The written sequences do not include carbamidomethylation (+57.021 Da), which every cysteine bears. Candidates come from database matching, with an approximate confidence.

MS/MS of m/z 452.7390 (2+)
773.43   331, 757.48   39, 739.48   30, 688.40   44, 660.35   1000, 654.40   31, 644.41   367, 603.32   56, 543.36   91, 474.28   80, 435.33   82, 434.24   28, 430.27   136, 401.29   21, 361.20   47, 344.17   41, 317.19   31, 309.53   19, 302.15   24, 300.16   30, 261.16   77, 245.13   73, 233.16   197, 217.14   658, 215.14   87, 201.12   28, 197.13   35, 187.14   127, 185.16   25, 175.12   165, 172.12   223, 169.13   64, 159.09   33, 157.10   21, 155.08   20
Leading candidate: MLGELWR, very high
PTMs: none
Formula: C41H65N11O10S
Error: -0.2 ppm
Share of listed intensity explained: 57%
Bonds covered: 6 of 6
Species: Aquifex aeolicus
Peptide ends: one end was not made by the enzyme
Order not fixed by the main ion series: none
Assignments: Imm-W 159.09; y1 175.12; a2 217.14; b2 245.13; b3 302.15; y2-NH3 344.17; y2 361.20; y3 474.28; y4 603.32; y5 660.35; y6 773.43

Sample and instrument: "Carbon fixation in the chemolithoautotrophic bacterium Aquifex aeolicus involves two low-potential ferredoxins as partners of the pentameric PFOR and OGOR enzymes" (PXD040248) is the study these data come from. Sample from Aquifex aeolicus. The digestion used trypsin. Instrument = Q Exactive; fragmentation = HCD.